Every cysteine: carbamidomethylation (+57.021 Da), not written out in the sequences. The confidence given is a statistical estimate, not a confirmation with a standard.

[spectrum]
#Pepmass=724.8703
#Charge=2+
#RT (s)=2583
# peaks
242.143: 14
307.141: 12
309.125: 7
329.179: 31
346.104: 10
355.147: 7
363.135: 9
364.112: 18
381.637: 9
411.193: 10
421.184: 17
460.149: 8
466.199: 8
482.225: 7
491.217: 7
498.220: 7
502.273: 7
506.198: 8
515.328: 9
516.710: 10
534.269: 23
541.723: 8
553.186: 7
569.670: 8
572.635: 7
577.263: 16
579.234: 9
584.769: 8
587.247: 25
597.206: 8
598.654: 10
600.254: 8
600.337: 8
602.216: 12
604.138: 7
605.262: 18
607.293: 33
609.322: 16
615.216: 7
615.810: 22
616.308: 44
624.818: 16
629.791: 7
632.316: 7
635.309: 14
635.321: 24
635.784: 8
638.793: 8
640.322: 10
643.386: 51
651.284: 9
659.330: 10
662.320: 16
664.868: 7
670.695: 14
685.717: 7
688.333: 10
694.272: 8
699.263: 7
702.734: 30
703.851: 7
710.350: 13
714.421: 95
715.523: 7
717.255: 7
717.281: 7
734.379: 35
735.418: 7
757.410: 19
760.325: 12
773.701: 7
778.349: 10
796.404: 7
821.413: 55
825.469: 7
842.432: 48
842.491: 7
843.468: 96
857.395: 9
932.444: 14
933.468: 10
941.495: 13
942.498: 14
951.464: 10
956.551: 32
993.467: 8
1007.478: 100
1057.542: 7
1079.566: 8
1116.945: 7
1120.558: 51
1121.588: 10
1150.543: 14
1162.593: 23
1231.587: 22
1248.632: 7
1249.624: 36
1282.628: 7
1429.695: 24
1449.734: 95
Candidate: TVQIGESVTINCK (near certain)
Modified residues: only the fixed ones | Calculated mass: 1447.7341 Da | Mass error: -5.5 ppm | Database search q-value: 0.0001 | Observed mass: 1447.726 Da | Stretches of unproven order: T1-V2, G5-E6, C12-K13
Peak annotations:
307.14 y2
329.18 b3
421.18 y3
534.27 y4
615.81 y11-H2O²⁺
616.31 y11-NH3²⁺
624.82 y11²⁺
635.32 y5
734.38 y6
796.40 b8-H2O
821.41 y7
932.44 y8-H2O
1007.48 y9
1120.56 y10
1231.59 y11-NH3
1248.63 y11

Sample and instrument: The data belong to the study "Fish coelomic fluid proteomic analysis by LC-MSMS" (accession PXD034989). The sample was digested using trypsin. The experiment used timsTOF Pro as its mass spectrometer.